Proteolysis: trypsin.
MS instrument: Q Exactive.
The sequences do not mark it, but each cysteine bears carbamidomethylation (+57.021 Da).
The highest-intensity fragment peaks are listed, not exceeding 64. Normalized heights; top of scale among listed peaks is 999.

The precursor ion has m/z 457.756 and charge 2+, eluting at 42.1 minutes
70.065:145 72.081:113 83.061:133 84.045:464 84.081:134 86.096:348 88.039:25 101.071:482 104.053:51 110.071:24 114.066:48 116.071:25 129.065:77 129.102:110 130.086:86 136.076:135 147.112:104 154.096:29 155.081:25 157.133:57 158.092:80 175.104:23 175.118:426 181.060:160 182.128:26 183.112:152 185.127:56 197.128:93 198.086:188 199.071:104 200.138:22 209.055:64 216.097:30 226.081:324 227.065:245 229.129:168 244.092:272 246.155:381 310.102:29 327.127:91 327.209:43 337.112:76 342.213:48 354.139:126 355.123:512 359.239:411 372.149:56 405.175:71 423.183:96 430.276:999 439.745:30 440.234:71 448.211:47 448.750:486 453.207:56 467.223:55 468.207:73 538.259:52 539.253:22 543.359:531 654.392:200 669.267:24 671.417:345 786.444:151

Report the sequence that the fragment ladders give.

The neutral mass calculated from the precursor m/z 457.756 and charge 2+ is 913.497 Da.

y series, read from the C-terminus, starting from water plus a proton (19.018):
y1 175.118: +156.100 = R
y2 246.155: +71.037 = A
y3 359.239: +113.084 = L/I
y4 430.276: +71.037 = A
y5 543.359: +113.083 = L/I
y6 671.417: +128.058 = Q
y7 786.444: +115.027 = D
Mass difference, last y ion to MH+: 128.06 = Q

From the N-terminus, the b series, with one proton (1.007) as its origin:
b2 244.092: +243.085 = a gap (could be D + Q, or E + N, or G + W, in either order)
b3 372.149: +128.057 = Q

Matched peptide: QDQLAIAR. Calculated mass: 913.498 Da. The mass differences alone cannot distinguish L from I.

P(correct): 99%
Annotated peaks: 175.118: y1 | 246.155: y2 | 359.239: y3 | 430.276: y4 | 543.359: y5 | 671.417: y6 | 786.444: y7 | 244.092: b2 | 372.149: b3 | 158.092: y1-NH3 | 229.129: y2-NH3 | 342.213: y3-NH3 | 654.392: y6-NH3 | 226.081: b2-H2O | 227.065: b2-NH3 | 354.139: b3-H2O | 355.123: b3-NH3 | 467.223: b4-H2O | 468.207: b4-NH3 | 538.259: b5-H2O | 101.071: a1 | 216.097: a2 | 448.750: p-H2O²⁺ | 157.133: int. LA-CO | 185.127: int. LA | 84.045: imm Q-NH3 | 86.096: imm L/I | 88.039: imm D